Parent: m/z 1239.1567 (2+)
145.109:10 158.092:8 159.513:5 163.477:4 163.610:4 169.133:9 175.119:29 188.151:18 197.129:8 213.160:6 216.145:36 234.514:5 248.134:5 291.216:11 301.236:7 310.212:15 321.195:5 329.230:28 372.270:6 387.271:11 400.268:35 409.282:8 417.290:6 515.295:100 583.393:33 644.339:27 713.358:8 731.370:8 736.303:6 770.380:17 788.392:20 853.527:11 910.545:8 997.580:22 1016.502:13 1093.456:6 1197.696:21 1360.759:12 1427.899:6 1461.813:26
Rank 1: [iTRAQ4plex]-ALADESGLDTYSLSGGGGVPVLVR (confident, 99%)
Modified residues: an iTRAQ 4-plex tag on the N-terminus
Elemental formula: C105[13C]3H177N28[15N]O37
Error: +2.3 ppm
Taxon: Mus musculus
Neutral mass: 2476.299 Da
Order taken from the database: L8-D9, S12-L13, G16-V19, P20-V21, L22-V23
Marked peaks: 145.109 [intact tag], 158.092 [y1-NH3], 169.133 [int VP-CO], 175.119 [y1], 188.151 [a1], 197.129 [int VP], 213.160 [int VL], 216.145 [b1], 301.236 [a2], 310.212 [int PVL], 329.230 [b2], 372.270 [a3], 387.271 [y3], 400.268 [b3], 409.282 [int VPVL], 515.295 [b4], 583.393 [y5], 644.339 [b5], 713.358 [b6-H2O], 731.370 [b6], 770.380 [b7-H2O], 788.392 [b7], 853.527 [y9], 910.545 [y10], 997.580 [y11], 1016.502 [b9], 1197.696 [y13], 1360.759 [y14], 1461.813 [y15]

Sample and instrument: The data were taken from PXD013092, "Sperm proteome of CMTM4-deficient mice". Sample organism: Mus musculus. Experimental condition: material: sperm; itraq mix: Cmtm4 knockout and wild type. The protein sample was treated with trypsin for digestion. MS instrument: Q Exactive.